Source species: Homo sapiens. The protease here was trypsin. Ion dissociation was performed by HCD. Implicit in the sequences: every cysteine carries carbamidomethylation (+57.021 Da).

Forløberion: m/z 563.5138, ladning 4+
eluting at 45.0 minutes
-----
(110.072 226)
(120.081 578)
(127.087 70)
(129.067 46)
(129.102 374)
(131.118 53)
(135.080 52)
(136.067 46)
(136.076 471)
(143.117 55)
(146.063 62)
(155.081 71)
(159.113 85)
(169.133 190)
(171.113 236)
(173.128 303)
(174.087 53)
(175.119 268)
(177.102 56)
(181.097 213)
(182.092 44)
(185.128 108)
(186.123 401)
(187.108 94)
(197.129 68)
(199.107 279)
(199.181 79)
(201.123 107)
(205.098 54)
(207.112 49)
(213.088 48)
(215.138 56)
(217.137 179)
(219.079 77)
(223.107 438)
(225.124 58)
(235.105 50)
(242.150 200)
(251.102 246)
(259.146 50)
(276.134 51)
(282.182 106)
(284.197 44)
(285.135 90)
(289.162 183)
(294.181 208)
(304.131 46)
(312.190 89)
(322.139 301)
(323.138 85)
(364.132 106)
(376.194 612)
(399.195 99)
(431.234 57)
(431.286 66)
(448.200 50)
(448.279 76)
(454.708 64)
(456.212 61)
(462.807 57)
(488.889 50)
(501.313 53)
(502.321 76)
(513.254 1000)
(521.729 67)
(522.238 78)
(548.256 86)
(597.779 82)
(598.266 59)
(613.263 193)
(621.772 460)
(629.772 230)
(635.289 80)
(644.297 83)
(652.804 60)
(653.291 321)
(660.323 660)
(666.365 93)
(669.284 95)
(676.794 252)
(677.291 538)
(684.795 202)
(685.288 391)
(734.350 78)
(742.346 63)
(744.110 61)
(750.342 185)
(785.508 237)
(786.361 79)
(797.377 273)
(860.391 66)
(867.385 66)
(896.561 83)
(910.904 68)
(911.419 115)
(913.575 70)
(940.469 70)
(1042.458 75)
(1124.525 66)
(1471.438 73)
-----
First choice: VSIMSYALQAEM(ox)NHFHSNR
Chance of being right: 70%
Could also be: VSIM(ox)SYALQAEMNHFHSNR [25%]
Species: Homo sapiens
Observed mass: 2250.026 Da
Labelled peaks, taking the likeliest candidate: 110.072 = H immonium | 120.081 = F immonium | 136.076 = Y immonium | 159.113 = a2 | 175.119 = y1 | 187.108 = b2 | 282.182 = b3-H2O | 289.162 = y2 | 304.131 = SYA-H2O internal | 322.139 = SYA internal | 376.194 = y3 | 399.195 = y6++ | 431.234 = b4 | 456.212 = y7++ | 513.254 = y4 | 629.772 = y10++ | 660.323 = y5 | 684.795 = y11-H2O++ | 685.288 = y11-NH3++ | 734.350 = b7-H2O | 750.342 = y12++ | 797.377 = y6 | 867.385 = y14++ | 910.904 = y15++ | 911.419 = y7